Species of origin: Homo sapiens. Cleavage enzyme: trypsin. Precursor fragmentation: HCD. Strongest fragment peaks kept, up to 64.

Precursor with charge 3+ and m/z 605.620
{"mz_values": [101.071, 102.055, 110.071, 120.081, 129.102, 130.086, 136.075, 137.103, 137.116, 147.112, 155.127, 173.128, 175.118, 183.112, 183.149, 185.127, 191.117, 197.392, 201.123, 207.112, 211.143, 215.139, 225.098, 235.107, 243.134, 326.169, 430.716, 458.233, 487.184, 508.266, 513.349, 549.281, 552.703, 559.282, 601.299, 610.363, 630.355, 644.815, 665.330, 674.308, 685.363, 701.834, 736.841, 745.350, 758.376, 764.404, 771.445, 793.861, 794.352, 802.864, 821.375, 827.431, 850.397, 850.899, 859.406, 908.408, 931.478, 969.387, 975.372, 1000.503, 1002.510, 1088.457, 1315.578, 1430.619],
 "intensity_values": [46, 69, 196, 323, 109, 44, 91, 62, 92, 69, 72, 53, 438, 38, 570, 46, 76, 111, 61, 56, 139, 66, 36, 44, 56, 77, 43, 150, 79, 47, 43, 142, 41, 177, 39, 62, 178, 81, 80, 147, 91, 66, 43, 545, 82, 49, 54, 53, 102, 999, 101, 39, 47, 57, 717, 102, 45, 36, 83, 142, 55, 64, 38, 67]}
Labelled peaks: y1 at 175.12 | y5 at 630.36 | y8²⁺ at 508.27 | y10²⁺ at 601.30 | y11²⁺ at 644.82 | y12²⁺ at 701.83 | y13²⁺ at 745.35 | y14²⁺ at 802.86 | y15²⁺ at 859.41 | b2 at 211.14 | b3 at 326.17 | y13-NH3²⁺ at 736.84 | y14-H2O²⁺ at 793.86 | y14-NH3²⁺ at 794.35 | y15-H2O²⁺ at 850.40 | y15-NH3²⁺ at 850.90 | a2 at 183.15 | immonium E at 102.06
Best candidate: PLDSNSGERNDLNLDR [0.90]
Elemental formula: C72H119N25O30; Matched intensity: 53%; Precursor neutral mass: 1813.838 Da; Residues the ladder does not order: G7-E8, R9-D11, L12-D15